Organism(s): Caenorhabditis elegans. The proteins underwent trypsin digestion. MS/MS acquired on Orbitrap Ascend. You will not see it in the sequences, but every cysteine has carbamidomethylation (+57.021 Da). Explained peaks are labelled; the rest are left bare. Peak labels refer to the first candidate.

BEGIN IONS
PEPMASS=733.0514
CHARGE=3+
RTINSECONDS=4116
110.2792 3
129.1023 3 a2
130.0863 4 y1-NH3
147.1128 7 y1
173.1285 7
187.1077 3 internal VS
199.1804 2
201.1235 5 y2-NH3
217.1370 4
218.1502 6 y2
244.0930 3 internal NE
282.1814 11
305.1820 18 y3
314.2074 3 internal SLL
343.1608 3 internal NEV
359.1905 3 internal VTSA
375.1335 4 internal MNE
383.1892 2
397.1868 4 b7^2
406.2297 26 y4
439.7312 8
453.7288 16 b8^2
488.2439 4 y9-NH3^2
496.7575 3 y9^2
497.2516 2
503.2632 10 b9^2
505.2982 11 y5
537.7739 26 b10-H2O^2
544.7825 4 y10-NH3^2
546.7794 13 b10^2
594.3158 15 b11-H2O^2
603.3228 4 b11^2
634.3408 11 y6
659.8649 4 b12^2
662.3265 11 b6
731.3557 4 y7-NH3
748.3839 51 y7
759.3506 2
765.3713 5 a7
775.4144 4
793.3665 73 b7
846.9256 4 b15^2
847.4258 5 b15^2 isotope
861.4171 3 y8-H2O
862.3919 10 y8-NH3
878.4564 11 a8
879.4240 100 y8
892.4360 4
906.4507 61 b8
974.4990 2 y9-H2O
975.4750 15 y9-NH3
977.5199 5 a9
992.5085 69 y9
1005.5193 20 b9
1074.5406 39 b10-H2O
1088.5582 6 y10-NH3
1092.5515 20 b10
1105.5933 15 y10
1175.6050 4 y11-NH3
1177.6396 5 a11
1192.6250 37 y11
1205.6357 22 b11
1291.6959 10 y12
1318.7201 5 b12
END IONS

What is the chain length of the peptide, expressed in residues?
20 residues long.

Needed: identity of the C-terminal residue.
Lysine, i.e. K.

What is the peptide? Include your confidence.
GVRDYAMIVSLLMNEVTSAK (confidence 99%)

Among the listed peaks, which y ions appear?
y1, y2, y3, y4, y5, y6, y7, y8, y9, y10, y11 and y12.